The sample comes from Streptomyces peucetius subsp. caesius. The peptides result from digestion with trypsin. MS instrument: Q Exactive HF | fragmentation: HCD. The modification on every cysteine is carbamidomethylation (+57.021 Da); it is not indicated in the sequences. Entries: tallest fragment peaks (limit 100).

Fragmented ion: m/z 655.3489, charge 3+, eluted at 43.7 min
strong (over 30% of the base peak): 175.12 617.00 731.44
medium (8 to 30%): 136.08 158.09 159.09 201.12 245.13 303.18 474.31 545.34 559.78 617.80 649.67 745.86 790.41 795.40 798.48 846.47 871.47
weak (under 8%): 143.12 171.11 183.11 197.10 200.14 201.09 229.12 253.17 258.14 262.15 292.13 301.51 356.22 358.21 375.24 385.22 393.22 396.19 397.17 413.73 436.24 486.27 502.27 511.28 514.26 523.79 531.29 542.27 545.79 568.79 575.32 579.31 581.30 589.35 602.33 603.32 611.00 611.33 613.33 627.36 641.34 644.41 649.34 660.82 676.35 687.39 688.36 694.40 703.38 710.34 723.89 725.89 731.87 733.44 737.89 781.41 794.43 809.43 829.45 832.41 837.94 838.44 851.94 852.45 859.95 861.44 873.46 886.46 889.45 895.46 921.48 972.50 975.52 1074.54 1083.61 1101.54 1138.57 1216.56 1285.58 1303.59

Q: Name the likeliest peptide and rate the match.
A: DLREVGRYEDSVAVLSR
Match confidence: 99%

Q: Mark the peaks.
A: {"175.12": "y1", "262.15": "y2", "375.24": "y3", "474.31": "y4", "545.34": "y5", "644.41": "y6", "731.44": "y7", "846.47": "y8", "975.52": "y9", "1138.57": "y10", "676.35": "y12²⁺", "725.89": "y13²⁺", "790.41": "y14²⁺", "579.31": "y15³⁺", "617.00": "y16³⁺", "229.12": "b2", "385.22": "b3", "514.26": "b4", "613.33": "b5", "413.73": "b7²⁺", "559.78": "b9²⁺", "660.82": "b11²⁺", "710.34": "b12²⁺", "745.86": "b13²⁺", "795.40": "b14²⁺", "851.94": "b15²⁺", "895.46": "b16²⁺", "158.09": "y1-NH3", "245.13": "y2-NH3", "358.21": "y3-NH3", "829.45": "y8-NH3", "781.41": "y14-H2O²⁺", "859.95": "y15-NH3²⁺", "809.43": "b7-NH3", "972.50": "b8-NH3", "1101.54": "b9-NH3", "1216.56": "b10-NH3", "1303.59": "b11-NH3", "886.46": "b16-H2O²⁺", "201.12": "a2", "486.27": "a4", "649.34": "parent-H2O³⁺", "649.67": "parent-NH3³⁺", "143.12": "int. VA-CO", "171.11": "int. VA", "258.14": "int. SVA", "136.08": "imm(Y)", "852.45": "b15²⁺ isotope"}
Probable second peptide in the scan: STKPTTTDLEWTALDQR [z=3] - y2 303.18, y4 531.29, y5 602.33, y6 703.38, y7 889.45, b10 1074.54